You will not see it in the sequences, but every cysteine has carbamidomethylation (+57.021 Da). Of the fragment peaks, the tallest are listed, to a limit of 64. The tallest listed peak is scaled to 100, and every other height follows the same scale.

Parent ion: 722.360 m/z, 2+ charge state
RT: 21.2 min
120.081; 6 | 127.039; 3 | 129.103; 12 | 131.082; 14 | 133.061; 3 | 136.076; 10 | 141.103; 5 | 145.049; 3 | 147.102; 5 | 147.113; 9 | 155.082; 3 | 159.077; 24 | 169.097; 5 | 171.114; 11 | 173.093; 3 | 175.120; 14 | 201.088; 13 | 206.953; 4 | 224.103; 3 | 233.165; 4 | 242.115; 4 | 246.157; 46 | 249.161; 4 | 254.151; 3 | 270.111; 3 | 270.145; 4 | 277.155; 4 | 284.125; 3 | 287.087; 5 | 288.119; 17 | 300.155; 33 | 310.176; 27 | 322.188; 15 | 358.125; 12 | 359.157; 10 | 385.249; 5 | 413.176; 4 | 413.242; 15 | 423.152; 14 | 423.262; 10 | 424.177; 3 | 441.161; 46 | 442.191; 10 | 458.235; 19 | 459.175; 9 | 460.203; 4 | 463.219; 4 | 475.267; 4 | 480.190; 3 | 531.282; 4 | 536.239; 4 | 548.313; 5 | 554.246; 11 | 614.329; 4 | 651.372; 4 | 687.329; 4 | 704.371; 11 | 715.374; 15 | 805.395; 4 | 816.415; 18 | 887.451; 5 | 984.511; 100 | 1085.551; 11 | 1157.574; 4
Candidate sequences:
1. SAEATPATTGVPDAR: 99%
Modified residues: none; Monoisotopic mass: 1442.7001 Da; Intensity explained: 51%; Cleavages seen: 11 of 14; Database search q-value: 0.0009; Organism: Homo sapiens; Order not fixed by the main ion series: S1-A2, G10-V11, P12-D13
Peak identities: 131.082: a2, 141.103: int PA-28, 155.082: int AT-18, 159.077: b2, 169.097: int PA, 173.093: int AT, 175.120: y1, 201.088: int AE, 246.157: y2, 254.151: int GVP, 270.111: b3-18, 270.145: int ATP, 284.125: int PDA, 288.119: b3, 359.157: b4, 442.191: b5-18, 458.235: y4, 460.203: b5, 614.329: y6, 715.374: y7, 816.415: y8, 887.451: y9, 984.511: y10, 1085.551: y11

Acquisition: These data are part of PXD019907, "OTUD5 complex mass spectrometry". The sample was prepared from Homo sapiens. Recorded for this sample: strain: Hep3B; material: nuclear extract; genotype: stable Flag-OTUD5 overexpression; treatment: bait: Flag-OTUD5; medium: DMEM with 10% FBS; extract: anti-Flag M2 immunoprecipitation. The protease here was trypsin. Note that the data were acquired on Q Exactive HF with HCD fragmentation.